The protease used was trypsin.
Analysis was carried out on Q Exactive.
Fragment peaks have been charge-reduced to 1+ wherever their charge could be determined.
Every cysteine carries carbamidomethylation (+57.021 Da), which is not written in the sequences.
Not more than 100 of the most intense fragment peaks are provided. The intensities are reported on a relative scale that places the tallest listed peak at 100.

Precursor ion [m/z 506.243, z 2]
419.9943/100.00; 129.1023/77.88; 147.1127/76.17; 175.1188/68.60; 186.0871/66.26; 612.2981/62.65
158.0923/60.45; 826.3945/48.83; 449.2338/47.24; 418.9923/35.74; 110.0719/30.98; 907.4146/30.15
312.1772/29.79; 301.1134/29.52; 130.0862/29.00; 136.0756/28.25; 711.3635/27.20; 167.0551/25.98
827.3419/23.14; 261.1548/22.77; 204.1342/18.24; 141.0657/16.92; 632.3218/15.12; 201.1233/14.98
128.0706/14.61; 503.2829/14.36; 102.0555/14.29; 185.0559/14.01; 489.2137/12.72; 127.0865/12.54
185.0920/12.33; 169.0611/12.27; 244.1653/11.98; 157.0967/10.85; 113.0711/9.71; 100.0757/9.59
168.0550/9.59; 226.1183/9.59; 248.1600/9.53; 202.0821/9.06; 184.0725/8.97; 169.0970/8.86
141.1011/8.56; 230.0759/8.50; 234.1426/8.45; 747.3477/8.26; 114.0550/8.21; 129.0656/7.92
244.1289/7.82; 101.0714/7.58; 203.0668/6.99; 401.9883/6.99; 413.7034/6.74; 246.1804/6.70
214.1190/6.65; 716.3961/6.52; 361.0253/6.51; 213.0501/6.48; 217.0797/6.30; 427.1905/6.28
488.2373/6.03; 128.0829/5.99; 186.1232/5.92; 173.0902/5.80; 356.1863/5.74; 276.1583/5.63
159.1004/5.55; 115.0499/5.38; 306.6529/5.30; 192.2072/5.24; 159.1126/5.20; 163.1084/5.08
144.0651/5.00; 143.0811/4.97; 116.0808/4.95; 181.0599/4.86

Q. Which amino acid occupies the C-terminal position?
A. Arginine, written R.

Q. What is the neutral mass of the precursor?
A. 1010.471 Da, obtained as 2 × (m/z − 1.00728).

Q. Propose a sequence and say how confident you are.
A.
#1 NADVYHHR - almost certain, 99%

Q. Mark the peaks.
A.
m/z 175.1188: y1
m/z 312.1772: y2
m/z 449.2338: y3
m/z 612.2981: y4
m/z 306.6529: y4^2
m/z 711.3635: y5
m/z 356.1863: y5^2
m/z 826.3945: y6
m/z 413.7034: y6^2
m/z 186.0871: b2
m/z 301.1134: b3
m/z 169.0611: b2-NH3
m/z 158.0923: a2
m/z 110.0719: Imm-H
m/z 136.0756: Imm-Y

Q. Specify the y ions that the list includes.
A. y1, y2, y3, y4, y5 and y6.

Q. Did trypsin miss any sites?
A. The peptide contains none.

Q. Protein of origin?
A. Mitochondrial import receptor subunit TOM70 (tomm70a, Q6PBY6), residues 370 to 377.

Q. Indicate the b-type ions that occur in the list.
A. b2 and b3.